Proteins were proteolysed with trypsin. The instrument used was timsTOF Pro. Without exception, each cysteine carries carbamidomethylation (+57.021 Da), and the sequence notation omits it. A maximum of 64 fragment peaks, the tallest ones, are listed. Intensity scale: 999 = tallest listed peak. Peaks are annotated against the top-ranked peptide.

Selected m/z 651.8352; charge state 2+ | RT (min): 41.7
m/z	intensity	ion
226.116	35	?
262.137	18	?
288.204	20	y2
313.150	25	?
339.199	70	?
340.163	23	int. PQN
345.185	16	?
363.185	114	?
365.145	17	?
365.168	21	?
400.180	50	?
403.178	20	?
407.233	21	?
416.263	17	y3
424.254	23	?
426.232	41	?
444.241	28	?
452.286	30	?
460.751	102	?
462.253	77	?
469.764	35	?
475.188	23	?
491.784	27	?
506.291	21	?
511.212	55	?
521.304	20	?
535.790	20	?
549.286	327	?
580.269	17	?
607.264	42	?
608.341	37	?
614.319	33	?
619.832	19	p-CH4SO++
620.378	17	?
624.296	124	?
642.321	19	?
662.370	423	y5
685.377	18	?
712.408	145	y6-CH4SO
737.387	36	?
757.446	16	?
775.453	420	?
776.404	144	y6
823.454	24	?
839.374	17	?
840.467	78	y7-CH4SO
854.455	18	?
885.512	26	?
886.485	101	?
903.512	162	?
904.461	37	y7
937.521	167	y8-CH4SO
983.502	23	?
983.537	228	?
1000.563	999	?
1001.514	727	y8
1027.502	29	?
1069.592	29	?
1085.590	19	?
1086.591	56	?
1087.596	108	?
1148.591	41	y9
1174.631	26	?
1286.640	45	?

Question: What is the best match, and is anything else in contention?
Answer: GPFPQNM[+15.9949]VQIR, probability 0.99
Looks chimeric with: ESSPQLLSVTDK, 2+, precursor 652.34. Ions: y3 363.185, y5 549.286, y7 775.453, y8 903.512, y9 1000.563, y10 1087.596, y11 1174.631